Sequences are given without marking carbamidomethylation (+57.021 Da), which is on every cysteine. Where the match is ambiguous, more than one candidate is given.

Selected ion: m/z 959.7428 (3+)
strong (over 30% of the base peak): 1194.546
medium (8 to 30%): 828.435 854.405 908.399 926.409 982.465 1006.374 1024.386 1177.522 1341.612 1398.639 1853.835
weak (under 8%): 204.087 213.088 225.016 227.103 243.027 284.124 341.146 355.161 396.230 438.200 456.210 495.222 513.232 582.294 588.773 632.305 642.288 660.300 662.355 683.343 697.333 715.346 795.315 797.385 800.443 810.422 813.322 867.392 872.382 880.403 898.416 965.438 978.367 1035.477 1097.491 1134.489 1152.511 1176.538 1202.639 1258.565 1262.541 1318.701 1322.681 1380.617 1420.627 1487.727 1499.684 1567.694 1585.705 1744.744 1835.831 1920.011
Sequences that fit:
1. EDS[Phospho]R[Label:13C(6)]GS[Phospho]LIPEGATGFPDQGNTGENTR[Label:13C(6)] [99%]
Modified residues: phosphorylation on S3, a heavy SILAC label on R4, phosphorylation on S6 and a heavy SILAC label on R26; Molecular formula: C98[13C]12H175N35O51P2; Precursor mass error: +0.4 ppm; Matched intensity: 69%; Bonds covered: 13 of 25; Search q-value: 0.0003; Protein: Dedicator of cytokinesis protein 11 (DOCK11, Q5JSL3); Organism: Homo sapiens; Measured neutral mass: 2876.207 Da
Annotation: int. PD (213.088) | int. PE (227.103) | int. PEG (284.124) | int. PDQ (341.146) | int. PEGA (355.161) | y3 (396.230) | int. PEGAT (456.210) | int. PEGATG (513.232) | y5 (582.294) | y11-H2O^2+ (588.773) | y6 (683.343) | y7 (797.385) | b7-H3PO4 (813.322) | y8 (854.405) | b8-H3PO4 (926.409) | y9-NH3 (965.438) | y9 (982.465) | b8-H2O (1006.374) | b8 (1024.386) | y10 (1097.491) | y22^2+ (1152.511) | y11-H2O (1176.538) | y11-NH3 (1177.522) | y11 (1194.546) | y12 (1341.612) | y13-H2O (1380.617) | y13 (1398.639) | y14 (1499.684) | b15-H3PO4 (1585.705) | y18-H2O (1835.831) | y18 (1853.835)

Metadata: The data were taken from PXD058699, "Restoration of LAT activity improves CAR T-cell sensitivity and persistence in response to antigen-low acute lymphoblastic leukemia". Species: Homo sapiens. Protease: trypsin. The instrument was Q Exactive HF-X. Peaks come from MaxQuant's processed lists, in which most multiply charged fragments are given as 1+.